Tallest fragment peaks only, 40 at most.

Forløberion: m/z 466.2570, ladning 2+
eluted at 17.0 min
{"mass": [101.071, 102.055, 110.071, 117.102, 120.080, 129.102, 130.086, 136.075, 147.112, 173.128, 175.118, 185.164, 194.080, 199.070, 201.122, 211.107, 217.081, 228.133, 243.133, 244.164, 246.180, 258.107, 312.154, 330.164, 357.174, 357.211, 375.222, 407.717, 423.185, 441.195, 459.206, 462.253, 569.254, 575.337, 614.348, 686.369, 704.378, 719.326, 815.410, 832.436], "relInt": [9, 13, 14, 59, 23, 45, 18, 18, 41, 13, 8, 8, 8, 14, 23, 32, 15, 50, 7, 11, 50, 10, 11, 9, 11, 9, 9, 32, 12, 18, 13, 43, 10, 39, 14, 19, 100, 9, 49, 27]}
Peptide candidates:
#1 VQELSEVK - 0.99
Formula: C40H70N10O15; Mass error: -3.0 ppm; Cleavages seen: 7 of 7; Protein match: Ribosome-binding protein 1-like (LOC116301044, A0A6P8IH09); Position in protein: 951-958; Specificity: one end was not made by the enzyme; Order taken from the database: none
Peak identities:
101.071 imm Q
102.055 imm E
129.102 y1-H2O
130.086 y1-NH3
147.112 y1
173.128 internal LS-CO
199.070 internal SE-H2O
201.122 internal LS
211.107 b2-NH3
217.081 internal SE
228.133 b2
243.133 internal EL
246.180 y2
258.107 internal QE
312.154 internal ELS-H2O
330.164 internal ELS
357.174 b3
357.211 y3-H2O
375.222 y3
407.717 y7-H2O^2+
459.206 internal ELSE
462.253 y4
575.337 y5
686.369 y6-H2O
704.378 y6
815.410 y7-NH3
832.436 y7

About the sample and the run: The sample was taken from Actinia fragacea. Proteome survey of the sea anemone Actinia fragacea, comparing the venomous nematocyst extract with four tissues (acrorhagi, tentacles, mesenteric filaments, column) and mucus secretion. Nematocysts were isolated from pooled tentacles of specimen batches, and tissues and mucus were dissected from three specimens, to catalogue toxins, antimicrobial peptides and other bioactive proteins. Experimental condition: extract: SDT buffer protein extract, trypsin digest. Digestion: trypsin. The instrument in this experiment was Q Exactive HF; ions were fragmented by HCD.